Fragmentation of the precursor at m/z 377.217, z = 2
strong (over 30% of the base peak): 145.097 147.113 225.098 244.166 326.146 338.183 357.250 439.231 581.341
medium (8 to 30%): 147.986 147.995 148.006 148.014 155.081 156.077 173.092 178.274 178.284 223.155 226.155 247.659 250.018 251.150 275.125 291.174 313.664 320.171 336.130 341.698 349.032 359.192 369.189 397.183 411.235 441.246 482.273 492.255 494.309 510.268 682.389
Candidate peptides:
1. ATSHLPK, 99%
Chemical formula: C33H56N10O10 | Calculated monoisotopic mass: 752.4181 Da | Backbone bonds with an ion: 6 of 6 | Protein: Ubiquitin carboxyl-terminal hydrolase 53 (USP53, Q70EK8) | Neutral mass: 752.419 Da | Stretches of unproven order: none
Assigned peaks: 145.097 (a2) | 147.113 (y1) | 155.081 (b2-18) | 173.092 (b2) | 223.155 (internal HL-28) | 225.098 (internal SH) | 226.155 (y2-18) | 244.166 (y2) | 247.659 (y4(2+)) | 251.150 (internal HL) | 291.174 (y5(2+)) | 320.171 (internal SHL-18) | 326.146 (internal TSH) | 338.183 (internal SHL) | 341.698 (y6(2+)) | 357.250 (y3) | 369.189 (a4) | 397.183 (b4) | 439.231 (internal TSHL) | 482.273 (a5) | 492.255 (b5-18) | 494.309 (y4) | 510.268 (b5) | 581.341 (y5) | 682.389 (y6)

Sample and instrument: Species listed for the study: Homo sapiens and Mus musculus. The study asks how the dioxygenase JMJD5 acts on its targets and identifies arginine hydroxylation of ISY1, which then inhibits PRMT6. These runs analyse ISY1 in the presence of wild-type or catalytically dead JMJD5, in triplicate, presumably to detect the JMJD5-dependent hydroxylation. The sample: genotype: JMJD5 wild type. Proteins were cut into peptides with trypsin. Peptides were fragmented with HCD and the spectra were recorded on Orbitrap Fusion Lumos.